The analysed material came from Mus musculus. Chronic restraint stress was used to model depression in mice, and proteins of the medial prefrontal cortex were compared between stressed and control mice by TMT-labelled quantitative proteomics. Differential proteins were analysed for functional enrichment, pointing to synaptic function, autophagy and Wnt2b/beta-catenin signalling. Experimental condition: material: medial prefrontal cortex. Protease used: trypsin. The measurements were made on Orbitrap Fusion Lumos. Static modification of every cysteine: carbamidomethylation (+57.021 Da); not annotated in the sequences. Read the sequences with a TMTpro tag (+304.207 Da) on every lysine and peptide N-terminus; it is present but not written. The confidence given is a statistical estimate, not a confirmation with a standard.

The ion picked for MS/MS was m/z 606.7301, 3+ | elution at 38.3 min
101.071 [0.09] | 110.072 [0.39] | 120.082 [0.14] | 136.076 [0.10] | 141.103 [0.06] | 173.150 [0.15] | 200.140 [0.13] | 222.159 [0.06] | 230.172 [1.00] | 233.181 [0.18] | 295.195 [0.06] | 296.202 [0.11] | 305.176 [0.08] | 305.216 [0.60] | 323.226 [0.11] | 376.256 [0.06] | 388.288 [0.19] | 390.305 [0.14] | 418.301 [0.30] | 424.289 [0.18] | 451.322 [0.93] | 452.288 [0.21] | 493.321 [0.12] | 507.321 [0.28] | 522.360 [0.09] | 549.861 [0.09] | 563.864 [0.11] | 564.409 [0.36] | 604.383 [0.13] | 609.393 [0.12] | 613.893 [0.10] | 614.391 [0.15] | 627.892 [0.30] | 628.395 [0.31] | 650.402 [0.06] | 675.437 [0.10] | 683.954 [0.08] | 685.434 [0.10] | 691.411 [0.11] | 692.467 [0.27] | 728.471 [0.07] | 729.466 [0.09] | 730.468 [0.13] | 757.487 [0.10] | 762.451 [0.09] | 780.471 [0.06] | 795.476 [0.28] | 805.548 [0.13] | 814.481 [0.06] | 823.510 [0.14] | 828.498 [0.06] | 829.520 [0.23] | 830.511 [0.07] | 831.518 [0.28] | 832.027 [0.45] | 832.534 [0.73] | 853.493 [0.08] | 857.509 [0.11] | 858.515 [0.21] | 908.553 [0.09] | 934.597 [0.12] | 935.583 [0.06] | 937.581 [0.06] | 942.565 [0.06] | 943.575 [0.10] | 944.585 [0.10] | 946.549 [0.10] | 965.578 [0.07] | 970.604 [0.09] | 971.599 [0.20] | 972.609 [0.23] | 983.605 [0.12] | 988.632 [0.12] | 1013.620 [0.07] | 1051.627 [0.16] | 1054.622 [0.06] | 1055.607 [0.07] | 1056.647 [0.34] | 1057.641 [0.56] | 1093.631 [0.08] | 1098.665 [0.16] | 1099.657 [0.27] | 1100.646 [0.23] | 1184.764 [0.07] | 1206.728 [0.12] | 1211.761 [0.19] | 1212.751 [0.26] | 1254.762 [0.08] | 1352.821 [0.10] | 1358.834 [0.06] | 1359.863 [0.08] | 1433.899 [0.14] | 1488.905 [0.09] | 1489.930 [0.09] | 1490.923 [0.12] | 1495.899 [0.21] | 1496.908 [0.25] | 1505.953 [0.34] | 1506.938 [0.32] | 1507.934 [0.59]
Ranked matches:
#1 FKELQIK (very strong, 99%)
Modified residues: only the fixed ones | Mass error: +4.9 ppm | Backbone bonds with an ion: 6 of 6 | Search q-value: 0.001 | Observed mass: 1817.168 Da
Fragment annotation: Imm-Q 101.071, Imm-F 120.082, whole tag 305.216, a1 424.289, y1 451.322, b1 452.288, b3++ 507.321, b4++ 563.864, y2 564.409, b5++ 627.892, b5++ M+1 628.395, y3-NH3 675.437, y6++ 683.954, y3 692.467, y4 805.548, y5 934.597, b5 1254.762